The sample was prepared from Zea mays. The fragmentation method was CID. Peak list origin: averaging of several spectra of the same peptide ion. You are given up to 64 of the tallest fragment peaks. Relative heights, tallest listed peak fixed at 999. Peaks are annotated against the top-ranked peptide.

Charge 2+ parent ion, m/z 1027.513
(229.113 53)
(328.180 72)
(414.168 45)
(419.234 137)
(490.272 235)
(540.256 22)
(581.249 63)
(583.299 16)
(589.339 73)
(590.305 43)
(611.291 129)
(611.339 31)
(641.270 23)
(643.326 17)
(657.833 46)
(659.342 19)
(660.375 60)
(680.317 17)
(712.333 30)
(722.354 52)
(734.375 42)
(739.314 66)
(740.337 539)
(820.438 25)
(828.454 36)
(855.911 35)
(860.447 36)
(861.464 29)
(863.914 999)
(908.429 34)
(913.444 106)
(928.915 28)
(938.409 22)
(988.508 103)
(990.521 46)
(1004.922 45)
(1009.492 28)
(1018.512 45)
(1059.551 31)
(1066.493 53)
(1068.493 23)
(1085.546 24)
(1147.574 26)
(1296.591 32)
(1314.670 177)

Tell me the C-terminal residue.
Arginine (R)

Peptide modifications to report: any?
No.

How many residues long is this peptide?
21 residues.

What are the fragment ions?
419.23 y3, 490.27 y4, 589.34 y5, 660.38 y6, 860.45 y8, 988.51 y10, 1059.55 y11, 1314.67 y14, 657.83 y14++, 722.35 y15++, 863.91 y18++, 913.44 y19++, 229.11 b2, 328.18 b3, 540.26 b5, 611.29 b6, 740.34 b7, 908.43 b9, 1066.49 b11, 583.30 a6, 712.33 a7, 581.25 internal PDAEPA, 861.46 y8 iso1

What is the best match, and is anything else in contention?
DLVPDAEPASAGAEAAVAPFR, secure, 99%

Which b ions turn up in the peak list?
b2, b3, b5, b6, b7, b9 and b11.

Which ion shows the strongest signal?
The ion y18++ accounts for m/z 863.914: the last 18 residues (PDAEPASAGAEAAVAPFR), charge 2+.

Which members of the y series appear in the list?
y3, y4, y5, y6, y8, y10, y11, y14, y15, y18 and y19.

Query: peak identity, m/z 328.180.
That's b3 at m/z 328.180, in other words the first 3 residues (DLV), charge 1+.